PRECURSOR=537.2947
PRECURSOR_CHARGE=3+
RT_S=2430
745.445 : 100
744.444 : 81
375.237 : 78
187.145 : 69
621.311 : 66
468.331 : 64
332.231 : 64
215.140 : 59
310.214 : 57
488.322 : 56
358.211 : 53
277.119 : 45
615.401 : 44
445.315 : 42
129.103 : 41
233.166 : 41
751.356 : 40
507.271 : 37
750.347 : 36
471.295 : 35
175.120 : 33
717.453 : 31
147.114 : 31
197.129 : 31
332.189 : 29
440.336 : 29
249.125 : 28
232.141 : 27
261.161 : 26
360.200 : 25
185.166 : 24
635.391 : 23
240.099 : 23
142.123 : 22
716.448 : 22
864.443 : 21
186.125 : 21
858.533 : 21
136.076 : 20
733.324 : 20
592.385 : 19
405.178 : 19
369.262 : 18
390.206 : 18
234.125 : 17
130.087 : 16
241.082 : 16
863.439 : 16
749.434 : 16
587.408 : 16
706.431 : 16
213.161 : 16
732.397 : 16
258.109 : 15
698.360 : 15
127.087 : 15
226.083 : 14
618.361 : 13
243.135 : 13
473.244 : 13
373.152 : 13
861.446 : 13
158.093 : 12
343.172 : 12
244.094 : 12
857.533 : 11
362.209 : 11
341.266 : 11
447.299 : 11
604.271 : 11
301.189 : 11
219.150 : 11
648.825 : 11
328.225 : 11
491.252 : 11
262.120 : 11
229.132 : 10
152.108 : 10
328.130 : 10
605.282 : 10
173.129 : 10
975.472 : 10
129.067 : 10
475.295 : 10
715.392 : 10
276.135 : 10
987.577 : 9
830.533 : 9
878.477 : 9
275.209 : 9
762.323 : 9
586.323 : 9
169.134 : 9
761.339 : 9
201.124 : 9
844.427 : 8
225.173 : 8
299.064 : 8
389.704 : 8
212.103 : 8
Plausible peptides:
  LTIFEQENFLGK[Carbamyl]K 90%
Monoisotopic mass: 1608.8512 Da
Precursor error: +6.9 ppm
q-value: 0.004
Protein: Beta-crystallin A4 (CRYBA4, P53673)
Order not shown by the fragments: L1-T2, E5-Q6, G11-K12
Peak annotations: 129.10 [y1-H2O], 130.09 [y1-NH3], 147.11 [y1], 187.15 [a2], 197.13 [b2-H2O], 215.14 [b2], 301.19 [y2-NH3], 310.21 [b3-H2O], 328.23 [b3], 358.21 [y3-NH3], 362.21 [int(TIF)], 375.24 [y3], 390.21 [int(IFE)], 405.18 [int(FEQ)], 447.30 [a4], 471.30 [y4-NH3], 475.30 [b4], 488.32 [y4], 491.25 [int(TIFE)], 586.32 [b5-H2O], 618.36 [y5-NH3], 635.39 [y5], 732.40 [b6], 749.43 [y6], 861.45 [b7], 878.48 [y7]

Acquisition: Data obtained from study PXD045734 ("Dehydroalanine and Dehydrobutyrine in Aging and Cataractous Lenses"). Origin (species): Homo sapiens. Digested with trypsin. Instrument: Q Exactive (fragmentation by HCD).